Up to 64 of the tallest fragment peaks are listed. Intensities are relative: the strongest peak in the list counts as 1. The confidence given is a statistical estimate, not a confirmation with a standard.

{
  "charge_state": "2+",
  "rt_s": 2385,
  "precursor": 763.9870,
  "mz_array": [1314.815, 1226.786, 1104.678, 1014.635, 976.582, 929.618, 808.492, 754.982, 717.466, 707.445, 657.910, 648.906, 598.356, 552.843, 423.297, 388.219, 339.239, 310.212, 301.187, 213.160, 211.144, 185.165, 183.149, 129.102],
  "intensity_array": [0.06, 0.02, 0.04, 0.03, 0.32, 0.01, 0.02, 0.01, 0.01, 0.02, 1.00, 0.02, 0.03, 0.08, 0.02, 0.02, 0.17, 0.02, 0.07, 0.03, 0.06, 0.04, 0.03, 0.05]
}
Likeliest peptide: LVPIKPAPLPLSPGK
Probability: 0.99
Close rivals: none
Modified residues: none; Molecular formula: C74H127N17O17; Monoisotopic mass: 1525.9596 Da; Intensity explained: 98%; Residues whose order the peaks leave open: P6-A7, P8-L9, P10-L11, P13-K15
Marked peaks:
129.102 y1-H2O
183.149 PI-CO internal
185.165 a2
211.144 PI internal
213.160 b2
301.187 y3
310.212 b3
339.239 PIK internal
388.219 y4
423.297 b4
552.843 y11 2+
598.356 y6
648.906 y13-H2O 2+
657.910 y13 2+
707.445 y14 2+
754.982 parent-H2O 2+
808.492 y8
929.618 b9
976.582 y10
1104.678 y11
1226.786 b12
1314.815 y13

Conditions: Experimental condition: run type: standard. Fragmentation mode: HCD. The peptides are synthetic standards.